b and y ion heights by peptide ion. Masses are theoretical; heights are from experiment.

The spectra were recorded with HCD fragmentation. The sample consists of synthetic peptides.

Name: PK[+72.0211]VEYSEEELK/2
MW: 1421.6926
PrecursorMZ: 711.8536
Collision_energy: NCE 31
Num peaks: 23
147.113 459 y1
260.197 368 y2
298.176 999 b2
367.682 6 y6++
389.239 112 y3
397.245 401 b3
517.737 17 b8++
518.282 136 y4
526.287 255 b4
582.259 29 b9++
647.325 97 y5
663.327 26 y10++
689.350 123 b5
734.357 144 y6
776.383 57 b6
897.420 274 y7
905.425 63 b7
1026.463 461 y8
1034.468 89 b8
1125.531 686 y9
1163.510 116 b9
1276.594 9 b10
1325.647 240 y10

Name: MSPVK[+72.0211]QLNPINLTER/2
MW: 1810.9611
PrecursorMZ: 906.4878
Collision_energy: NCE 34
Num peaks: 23
175.119 288 y1
219.080 39 b2
304.162 47 y2
316.133 37 b3
405.209 128 y3
415.201 52 b4
518.293 98 y4
615.317 107 b5
632.336 158 y5
699.391 28 y11++
743.376 52 b6
745.420 41 y6
797.452 86 y13++
842.473 999 y7
856.460 38 b7
956.516 748 y8
970.503 15 b8
1069.600 655 y9
1180.639 134 b10
1197.659 748 y10
1397.775 436 y11
1496.843 78 y12
1593.896 61 y13

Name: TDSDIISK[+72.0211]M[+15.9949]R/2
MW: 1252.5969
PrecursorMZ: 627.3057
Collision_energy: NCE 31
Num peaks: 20
175.119 164 y1
217.082 660 b2
304.114 137 b3
322.154 119 y2
361.697 27 y5++
418.239 12 y6++
419.141 634 b4
519.268 7 y8++
522.270 162 y3
532.225 238 b5
540.250 9 b9++
609.302 994 y4
645.309 27 b6
722.387 999 y5
732.341 3 b7
835.471 279 y6
950.498 111 y7
1037.530 290 y8
1079.493 4 b9
1152.557 52 y9

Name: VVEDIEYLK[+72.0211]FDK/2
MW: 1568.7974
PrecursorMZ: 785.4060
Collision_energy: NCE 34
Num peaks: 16
147.113 496 y1
199.144 999 b2
262.140 287 y2
328.187 165 b3
409.208 673 y3
443.214 369 b4
609.324 994 y4
686.338 174 y10++
722.408 511 y5
885.472 426 y6
961.488 129 b8
1014.514 643 y7
1127.598 337 y8
1242.625 344 y9
1371.668 481 y10
1470.736 126 y11